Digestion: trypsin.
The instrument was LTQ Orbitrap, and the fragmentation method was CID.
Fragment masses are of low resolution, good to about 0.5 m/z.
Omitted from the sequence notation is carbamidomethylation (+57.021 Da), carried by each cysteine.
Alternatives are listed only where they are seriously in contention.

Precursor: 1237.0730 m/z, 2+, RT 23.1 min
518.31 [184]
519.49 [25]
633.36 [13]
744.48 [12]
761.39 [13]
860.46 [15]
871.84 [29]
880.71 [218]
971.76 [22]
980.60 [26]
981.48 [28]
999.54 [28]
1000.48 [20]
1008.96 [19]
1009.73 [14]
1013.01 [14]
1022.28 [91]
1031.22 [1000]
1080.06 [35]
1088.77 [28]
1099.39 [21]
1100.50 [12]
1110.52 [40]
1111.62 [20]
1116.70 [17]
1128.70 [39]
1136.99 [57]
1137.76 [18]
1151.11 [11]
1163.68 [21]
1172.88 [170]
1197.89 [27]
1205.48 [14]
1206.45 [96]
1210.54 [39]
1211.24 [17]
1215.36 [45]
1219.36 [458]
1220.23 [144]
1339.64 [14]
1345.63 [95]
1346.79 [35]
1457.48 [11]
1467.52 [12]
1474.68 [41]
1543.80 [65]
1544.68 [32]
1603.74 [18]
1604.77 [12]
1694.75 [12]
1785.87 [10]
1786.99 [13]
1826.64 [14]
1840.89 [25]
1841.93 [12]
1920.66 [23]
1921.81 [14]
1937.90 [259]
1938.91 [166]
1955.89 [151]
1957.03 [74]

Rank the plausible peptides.
  EAPDTAEREETQQQVQDLETR (prob. 99%)

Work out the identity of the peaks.
518.31: y4
519.49: y4 iso1
633.36: y5
761.39: y6
860.46: y7
880.71: y14++
980.60: y16++
981.48: b9-H2O
999.54: b9
1000.48: b9 iso1
1022.28: y17-H2O++
1031.22: y17++
1088.77: y18++
1110.52: b10-H2O
1136.99: y19++
1163.68: y20-H2O++
1172.88: y20++
1345.63: y11
1346.79: y11 iso1
1474.68: y12
1840.89: b16
1841.93: b16 iso1
1937.90: b17-H2O
1955.89: b17
1957.03: b17 iso1

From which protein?
Homer protein homolog 3 (Homer3, Q99JP6), residues 278 to 298.

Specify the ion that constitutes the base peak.
m/z 1031.22 is identified as y17++, representing the last 17 residues (TAEREETQQQVQDLETR), charge 2+.